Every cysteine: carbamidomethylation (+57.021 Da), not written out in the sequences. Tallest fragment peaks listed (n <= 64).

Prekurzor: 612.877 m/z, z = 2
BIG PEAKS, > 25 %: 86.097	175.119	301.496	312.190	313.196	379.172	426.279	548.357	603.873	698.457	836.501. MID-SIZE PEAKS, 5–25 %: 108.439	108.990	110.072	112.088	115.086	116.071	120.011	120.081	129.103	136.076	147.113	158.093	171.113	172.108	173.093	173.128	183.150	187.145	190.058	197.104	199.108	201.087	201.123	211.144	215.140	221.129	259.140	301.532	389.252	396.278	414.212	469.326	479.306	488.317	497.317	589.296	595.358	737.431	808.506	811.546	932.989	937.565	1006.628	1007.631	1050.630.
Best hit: EAGRLPIVLTR
Match confidence: 0.99
PTMs: none | Elemental formula: C54H97N17O15 | Calculated monoisotopic mass: 1223.7350 Da | Intensity explained: 55% | Backbone bonds with an ion: 7 of 10 | Order not shown by the fragments: G3-R4, P6-I7, L9-T10
Assignments: 175.119 -> y1, 698.457 -> y6, 86.097 -> imm. L/I, 603.873 -> precursor-H2O++, 548.357 -> y10++, 836.501 -> b8, 811.546 -> y7, 158.093 -> y1-NH3, 414.212 -> b4, 808.506 -> a8, 737.431 -> b7, 173.093 -> a2, 211.144 -> internal LP, 1007.631 -> y9-NH3, 187.145 -> internal LT-CO, 259.140 -> y2-NH3, 488.317 -> y4, 112.088 -> imm. R-NH3, 1050.630 -> b10, 183.150 -> internal LP-CO, 215.140 -> internal LT, 389.252 -> y3, 201.087 -> b2

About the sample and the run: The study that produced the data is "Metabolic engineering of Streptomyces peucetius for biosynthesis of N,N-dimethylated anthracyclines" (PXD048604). Species of origin: Streptomyces peucetius subsp. caesius. The digesting enzyme was trypsin. Fragment spectra were generated by HCD and measured on Q Exactive HF.